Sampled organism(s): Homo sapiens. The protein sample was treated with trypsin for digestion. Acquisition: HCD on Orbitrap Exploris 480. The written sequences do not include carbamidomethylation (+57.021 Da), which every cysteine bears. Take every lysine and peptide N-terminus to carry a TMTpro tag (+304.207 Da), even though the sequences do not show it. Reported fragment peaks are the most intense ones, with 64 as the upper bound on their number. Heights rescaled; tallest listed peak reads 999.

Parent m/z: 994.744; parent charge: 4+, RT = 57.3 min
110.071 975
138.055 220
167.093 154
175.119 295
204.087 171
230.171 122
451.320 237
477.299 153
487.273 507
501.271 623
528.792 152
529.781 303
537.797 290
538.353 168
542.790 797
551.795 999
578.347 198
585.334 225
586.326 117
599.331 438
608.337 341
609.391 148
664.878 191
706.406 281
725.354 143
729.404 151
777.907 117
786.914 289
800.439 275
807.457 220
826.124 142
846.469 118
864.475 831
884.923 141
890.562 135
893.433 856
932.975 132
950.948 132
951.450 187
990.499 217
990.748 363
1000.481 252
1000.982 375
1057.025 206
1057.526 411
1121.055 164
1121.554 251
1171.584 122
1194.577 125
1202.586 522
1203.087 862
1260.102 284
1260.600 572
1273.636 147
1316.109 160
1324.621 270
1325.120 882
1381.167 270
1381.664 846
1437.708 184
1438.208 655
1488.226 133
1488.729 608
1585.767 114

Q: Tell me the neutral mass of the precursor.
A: Take the m/z, subtract 1.00728, multiply what remains by 4, and you get 3974.947 Da.

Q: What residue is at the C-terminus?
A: Arginine, R.

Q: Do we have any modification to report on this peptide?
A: No, none to report.

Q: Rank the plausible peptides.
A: TATQTGHTLLEDYQIVDNSQRENQEGAANVNVR
Confidence: strong, 90%
Not ruled out: none

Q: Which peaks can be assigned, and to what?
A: 175.119 -> y1, 800.439 -> y8, 1171.584 -> y11, 893.433 -> y16++, 950.948 -> y17++, 1000.481 -> y18++, 1057.025 -> y19++, 1121.055 -> y20++, 1202.586 -> y21++, 1260.102 -> y22++, 1324.621 -> y23++, 1381.167 -> y24++, 1437.708 -> y25++, 1488.226 -> y26++, 477.299 -> b2, 578.347 -> b3, 706.406 -> b4, 807.457 -> b5, 864.475 -> b6, 501.271 -> b7++, 551.795 -> b8++, 608.337 -> b9++, 664.878 -> b10++, 729.404 -> b11++, 786.914 -> b12++, 884.923 -> y16-NH3++, 1316.109 -> y23-NH3++, 846.469 -> b6-H2O, 542.790 -> b8-H2O++, 599.331 -> b9-H2O++, 777.907 -> b12-H2O++, 990.499 -> parent-NH3++++, 110.071 -> imm(H), 951.450 -> y17++ 13C, 990.748 -> parent-NH3++++ 13C, 1000.982 -> y18++ 13C, 1057.526 -> y19++ 13C, 1121.554 -> y20++ 13C, 1203.087 -> y21++ 13C, 1260.600 -> y22++ 13C, 1381.664 -> y24++ 13C

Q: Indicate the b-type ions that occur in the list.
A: b2, b3, b4, b5, b6, b7, b8, b9, b10, b11 and b12.

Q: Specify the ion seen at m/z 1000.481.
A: Peak at m/z 1000.481, assigned y18++: the last 18 residues (VDNSQRENQEGAANVNVR), charge 2+.